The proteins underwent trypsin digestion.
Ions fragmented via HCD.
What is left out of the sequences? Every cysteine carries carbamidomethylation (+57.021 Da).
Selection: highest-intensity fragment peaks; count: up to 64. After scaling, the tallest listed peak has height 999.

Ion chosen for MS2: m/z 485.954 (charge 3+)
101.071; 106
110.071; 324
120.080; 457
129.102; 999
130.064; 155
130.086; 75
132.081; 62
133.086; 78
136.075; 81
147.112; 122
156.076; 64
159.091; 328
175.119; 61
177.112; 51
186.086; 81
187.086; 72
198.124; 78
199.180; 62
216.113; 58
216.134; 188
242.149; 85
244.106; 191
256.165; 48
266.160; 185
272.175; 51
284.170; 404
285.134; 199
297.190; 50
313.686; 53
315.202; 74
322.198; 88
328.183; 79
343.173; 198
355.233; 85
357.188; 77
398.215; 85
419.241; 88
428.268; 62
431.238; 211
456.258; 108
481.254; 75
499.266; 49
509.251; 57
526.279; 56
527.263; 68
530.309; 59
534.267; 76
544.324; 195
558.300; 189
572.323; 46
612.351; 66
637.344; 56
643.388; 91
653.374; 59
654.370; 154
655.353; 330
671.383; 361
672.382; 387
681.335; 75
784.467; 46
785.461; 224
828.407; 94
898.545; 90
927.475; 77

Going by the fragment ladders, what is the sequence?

The precursor ion at m/z 485.954 carries charge 3+, so its neutral mass is 1454.840 Da.

With water plus a proton (19.018) as the starting point, the y ladder from the C-terminus reads:
y1 147.112: +128.094 = K
y2 284.170: +137.058 = H
y3 431.238: +147.068 = F
y4 544.324: +113.086 = L/I
y5 672.382: +128.058 = Q
y6 785.461: +113.079 = L/I
y7 898.545: +113.084 = L/I
Remaining mass between the last y ion and MH+: 557.30 = a stretch of undetermined residues

b ladder as read from the N-terminus, with a proton (1.007) as the base:
b2 216.134: +215.127 = a gap that could be K + S
b3 315.202: +99.068 = V
b5 558.300: +243.098 = a gap that could be D + Q, or E + N, or G + W
b6 671.383: +113.083 = L/I
b7 784.467: +113.084 = L/I

Result: [215.127 Da]V[243.098 Da]LLQLFHK, incomplete where a mass is shown. L is written for L/I.

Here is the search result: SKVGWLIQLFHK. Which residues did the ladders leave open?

- SK: calculated 215.127, observed 215.127
- GW: calculated 243.101, observed 243.098
Its calculated mass is 1454.840 Da, and the precursor gives 1454.840.

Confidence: 0.99
Annotated peaks: 147.112 y1; 284.170 y2; 431.238 y3; 544.324 y4; 672.382 y5; 785.461 y6; 898.545 y7; 216.134 b2; 315.202 b3; 558.300 b5; 671.383 b6; 784.467 b7; 129.102 y1-H2O; 130.086 y1-NH3; 266.160 y2-H2O; 655.353 y5-NH3; 328.183 y5-NH3++; 612.351 y10-NH3++; 198.124 b2-H2O; 297.190 b3-H2O; 653.374 b6-H2O; 530.309 a5; 643.388 a6; 216.113 GW-CO internal; 242.149 IQ internal; 244.106 GW internal; 285.134 FH internal; 343.173 VGW internal; 355.233 LIQ internal; 357.188 GWL internal; 398.215 LFH internal; 456.258 VGWL internal; 101.071 imm(Q); 110.071 imm(H); 120.080 imm(F); 159.091 imm(W)